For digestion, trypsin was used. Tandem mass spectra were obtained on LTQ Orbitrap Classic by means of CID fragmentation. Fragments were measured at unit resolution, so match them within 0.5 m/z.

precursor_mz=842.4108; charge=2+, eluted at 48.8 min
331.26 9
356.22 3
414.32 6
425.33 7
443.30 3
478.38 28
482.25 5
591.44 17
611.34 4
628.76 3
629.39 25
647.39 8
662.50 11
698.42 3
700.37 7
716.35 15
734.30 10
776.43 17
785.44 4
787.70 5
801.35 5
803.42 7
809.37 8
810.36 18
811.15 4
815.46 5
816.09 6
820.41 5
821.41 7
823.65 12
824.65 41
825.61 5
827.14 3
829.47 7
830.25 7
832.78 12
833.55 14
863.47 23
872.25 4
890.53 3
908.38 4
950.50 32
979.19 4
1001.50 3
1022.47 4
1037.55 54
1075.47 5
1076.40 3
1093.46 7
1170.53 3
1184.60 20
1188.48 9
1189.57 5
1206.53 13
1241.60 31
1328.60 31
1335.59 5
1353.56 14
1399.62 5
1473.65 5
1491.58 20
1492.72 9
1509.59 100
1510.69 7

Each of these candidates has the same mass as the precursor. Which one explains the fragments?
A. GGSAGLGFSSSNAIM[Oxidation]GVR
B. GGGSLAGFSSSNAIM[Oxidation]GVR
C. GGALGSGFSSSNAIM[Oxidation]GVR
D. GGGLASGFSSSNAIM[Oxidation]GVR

D, namely GGGLASGFSSSNAIM[Oxidation]GVR. Matches (b and y ions) = 21 for A, 21 for B, 23 for C and 25 for D.

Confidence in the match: 0.99
Fragment assignments: [(331.26, "y3"), (356.22, "b5"), (425.33, "b6-H2O"), (443.30, "b6"), (478.38, "y4"), (482.25, "b7-H2O"), (591.44, "y5"), (629.39, "b8-H2O"), (647.39, "b8"), (662.50, "y6"), (700.37, "y14^2"), (716.35, "b9-H2O"), (734.30, "b9"), (776.43, "y7"), (785.44, "y16^2"), (803.42, "b10-H2O"), (821.41, "b10"), (833.55, "precursor-H2O^2"), (863.47, "y8"), (890.53, "b11-H2O"), (908.38, "b11"), (950.50, "y9"), (1022.47, "b12"), (1037.55, "y10"), (1075.47, "b13-H2O"), (1093.46, "b13"), (1184.60, "y11"), (1188.48, "b14-H2O"), (1206.53, "b14"), (1241.60, "y12"), (1328.60, "y13"), (1335.59, "b15-H2O"), (1353.56, "b15"), (1399.62, "y14"), (1491.58, "b17-H2O"), (1509.59, "b17"), (1510.69, "b17 M+1")]